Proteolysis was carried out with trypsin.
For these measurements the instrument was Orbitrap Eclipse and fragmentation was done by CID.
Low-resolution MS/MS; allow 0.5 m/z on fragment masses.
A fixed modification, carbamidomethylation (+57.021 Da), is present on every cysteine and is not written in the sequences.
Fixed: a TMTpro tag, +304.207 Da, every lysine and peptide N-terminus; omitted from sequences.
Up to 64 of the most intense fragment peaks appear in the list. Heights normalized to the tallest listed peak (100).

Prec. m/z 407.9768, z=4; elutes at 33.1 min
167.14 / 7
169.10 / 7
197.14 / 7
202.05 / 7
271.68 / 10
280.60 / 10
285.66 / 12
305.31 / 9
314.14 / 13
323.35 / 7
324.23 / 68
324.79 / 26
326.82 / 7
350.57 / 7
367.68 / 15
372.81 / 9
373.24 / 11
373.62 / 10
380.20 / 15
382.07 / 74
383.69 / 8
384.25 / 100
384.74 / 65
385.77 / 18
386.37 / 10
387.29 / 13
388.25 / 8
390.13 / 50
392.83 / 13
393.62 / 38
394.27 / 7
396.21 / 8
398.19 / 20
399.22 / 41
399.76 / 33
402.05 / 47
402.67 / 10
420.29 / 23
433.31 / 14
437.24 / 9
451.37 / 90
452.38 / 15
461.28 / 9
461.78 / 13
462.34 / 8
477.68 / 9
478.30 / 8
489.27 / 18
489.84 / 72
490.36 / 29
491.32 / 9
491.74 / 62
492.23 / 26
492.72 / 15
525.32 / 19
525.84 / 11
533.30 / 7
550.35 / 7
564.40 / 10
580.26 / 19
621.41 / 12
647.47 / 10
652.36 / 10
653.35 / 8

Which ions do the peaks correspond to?
451.37 (y1), 550.35 (y2), 647.47 (y3), 324.23 (y3++), 392.83 (y4++), 461.28 (y5++), 489.84 (y6++), 525.32 (y7++), 420.29 (b1), 580.26 (b2), 491.74 (b6++), 393.62 (b8+++), 433.31 (y1-H2O), 533.30 (y2-NH3), 452.38 (y1 13C)

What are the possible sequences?
  DCAGHHPVK | very strong

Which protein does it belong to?
Uncharacterized protein (KY5_2577, A0A291Q7X2), residues 5 to 13.

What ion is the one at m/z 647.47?
The annotation at m/z 647.47 is y3, which stands for the last 3 residues (PVK), charge 1+.